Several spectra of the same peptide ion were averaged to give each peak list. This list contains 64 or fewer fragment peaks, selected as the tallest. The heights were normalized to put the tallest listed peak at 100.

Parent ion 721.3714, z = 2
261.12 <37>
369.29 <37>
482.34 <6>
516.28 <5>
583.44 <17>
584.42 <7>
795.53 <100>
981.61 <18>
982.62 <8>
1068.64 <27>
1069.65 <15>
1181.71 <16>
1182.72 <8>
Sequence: MELSSVPDTIPPR
Est. probability: 99%
Modifications: none
Monoisotopic mass: 1440.7283 Da
Intensity explained: 98%
Residues the ladder does not order: M1-E2, S5-V6, P7-D8, P11-R13
Fragment assignments: 261.12 (b2), 369.29 (y3), 482.34 (y4), 583.44 (y5), 584.42 (y5 13C), 795.53 (y7), 981.61 (y9), 982.62 (y9 13C), 1068.64 (y10), 1069.65 (y10 13C), 1181.71 (y11), 1182.72 (y11 13C)

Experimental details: Species of origin: Zea mays. Precursor fragmentation: HCD. Expect fragment mass errors of up to 0.5 m/z.